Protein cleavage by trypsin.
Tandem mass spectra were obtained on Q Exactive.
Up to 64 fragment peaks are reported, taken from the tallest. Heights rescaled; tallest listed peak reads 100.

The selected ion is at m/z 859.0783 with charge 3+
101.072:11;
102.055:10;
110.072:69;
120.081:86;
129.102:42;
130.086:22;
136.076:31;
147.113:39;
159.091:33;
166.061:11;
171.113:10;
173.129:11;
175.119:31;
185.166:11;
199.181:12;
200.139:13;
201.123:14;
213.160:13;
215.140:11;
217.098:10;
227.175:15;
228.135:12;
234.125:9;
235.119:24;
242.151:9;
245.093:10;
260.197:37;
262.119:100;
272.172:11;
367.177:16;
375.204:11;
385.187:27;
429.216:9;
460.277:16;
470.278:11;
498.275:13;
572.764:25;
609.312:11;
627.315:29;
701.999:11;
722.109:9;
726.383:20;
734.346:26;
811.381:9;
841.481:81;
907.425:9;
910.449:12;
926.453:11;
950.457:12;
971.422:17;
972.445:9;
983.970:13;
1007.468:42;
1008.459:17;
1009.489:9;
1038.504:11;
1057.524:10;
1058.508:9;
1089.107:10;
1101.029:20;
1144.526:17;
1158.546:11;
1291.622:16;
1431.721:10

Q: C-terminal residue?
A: Residue: lysine (K).

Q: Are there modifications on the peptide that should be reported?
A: Yes; deamidation on N6.

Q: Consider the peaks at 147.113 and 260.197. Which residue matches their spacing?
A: They sit 113.084 apart, and that matches leucine or isoleucine (L/I) (residue mass 113.084).

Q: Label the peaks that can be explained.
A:
mz,ion
147.113,y1+
260.197,y2+
460.277,y4+
950.457,y10+
1007.468,y11+
1144.526,y12+
572.764,y12++
926.453,y18++
983.970,y19++
1101.029,y21++
734.346,y21+++
262.119,b2+
375.204,b3+
609.312,b5+
811.381,b7+
1038.504,b9+
1431.721,b12+
129.102,y1-H2O+
130.086,y1-NH3+
245.093,b2-NH3+
907.425,b8-NH3+
234.125,a2+
173.129,internal-SL-CO
200.139,internal-NL-CO
201.123,internal-SL
228.135,internal-NL
235.119,internal-PH
102.055,imm. E
110.072,imm. H
120.081,imm. F

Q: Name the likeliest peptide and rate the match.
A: FNLPHN(+0.98)SLNFVFHGGSGSSDAEIK, probability 95%